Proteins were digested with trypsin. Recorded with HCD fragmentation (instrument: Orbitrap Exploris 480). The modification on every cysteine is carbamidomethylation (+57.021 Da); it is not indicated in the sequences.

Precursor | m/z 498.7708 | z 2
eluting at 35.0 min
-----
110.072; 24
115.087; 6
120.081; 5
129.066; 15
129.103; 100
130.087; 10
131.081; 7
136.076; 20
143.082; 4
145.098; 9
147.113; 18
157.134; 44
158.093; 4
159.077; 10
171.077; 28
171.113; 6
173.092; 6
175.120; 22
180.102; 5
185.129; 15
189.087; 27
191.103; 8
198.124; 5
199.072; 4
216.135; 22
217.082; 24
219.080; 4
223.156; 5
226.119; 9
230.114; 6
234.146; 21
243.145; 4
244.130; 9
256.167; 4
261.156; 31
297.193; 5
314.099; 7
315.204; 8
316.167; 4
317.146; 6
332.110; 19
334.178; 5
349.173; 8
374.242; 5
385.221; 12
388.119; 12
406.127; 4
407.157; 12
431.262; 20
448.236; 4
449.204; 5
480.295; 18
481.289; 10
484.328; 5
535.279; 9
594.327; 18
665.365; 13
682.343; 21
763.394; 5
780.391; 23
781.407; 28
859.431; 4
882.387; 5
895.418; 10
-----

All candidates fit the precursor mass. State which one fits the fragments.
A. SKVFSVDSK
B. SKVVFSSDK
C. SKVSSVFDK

Select A (SKVFSVDSK).

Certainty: confident
Ions assigned:
  129.103 y1-18
  781.407 y7
  216.135 b2
  234.146 y2
  682.343 y6
  147.113 y1
  130.087 y1-17
  535.279 y5
  315.204 b3
  349.173 y3
  297.193 b3-18
  198.124 b2-18
  120.081 Imm-F
  763.394 b7
  334.178 internal VFS
  449.204 internal FSVD
  448.236 y4
  316.167 internal VFS-18